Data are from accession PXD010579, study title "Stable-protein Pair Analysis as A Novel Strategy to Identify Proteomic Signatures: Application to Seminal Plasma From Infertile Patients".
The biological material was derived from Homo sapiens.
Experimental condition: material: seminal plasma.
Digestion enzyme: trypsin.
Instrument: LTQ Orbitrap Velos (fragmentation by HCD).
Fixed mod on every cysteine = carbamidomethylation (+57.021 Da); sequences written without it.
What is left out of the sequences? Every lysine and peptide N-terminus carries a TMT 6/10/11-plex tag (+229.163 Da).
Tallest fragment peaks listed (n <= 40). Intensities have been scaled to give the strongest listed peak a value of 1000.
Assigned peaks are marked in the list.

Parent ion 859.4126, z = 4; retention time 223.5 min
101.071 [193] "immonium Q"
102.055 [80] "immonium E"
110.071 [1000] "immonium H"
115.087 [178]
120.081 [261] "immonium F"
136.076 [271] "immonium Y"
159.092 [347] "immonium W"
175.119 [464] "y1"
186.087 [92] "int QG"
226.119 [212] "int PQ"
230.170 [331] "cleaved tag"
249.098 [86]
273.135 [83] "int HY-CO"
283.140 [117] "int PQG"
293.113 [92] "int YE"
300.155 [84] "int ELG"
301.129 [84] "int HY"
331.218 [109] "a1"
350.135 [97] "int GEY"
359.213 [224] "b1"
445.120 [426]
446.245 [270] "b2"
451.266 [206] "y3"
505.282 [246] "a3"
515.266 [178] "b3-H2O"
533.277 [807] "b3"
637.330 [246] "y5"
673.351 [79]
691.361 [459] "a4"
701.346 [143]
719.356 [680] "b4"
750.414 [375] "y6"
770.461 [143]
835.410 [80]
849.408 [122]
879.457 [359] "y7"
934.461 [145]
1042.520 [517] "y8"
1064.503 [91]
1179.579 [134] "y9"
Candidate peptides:
#1 ESSWPQGFGQLTQLGMEQHYELGEYIR with a sodium ion in place of a proton (+21.982 Da) (unlocalised)	40%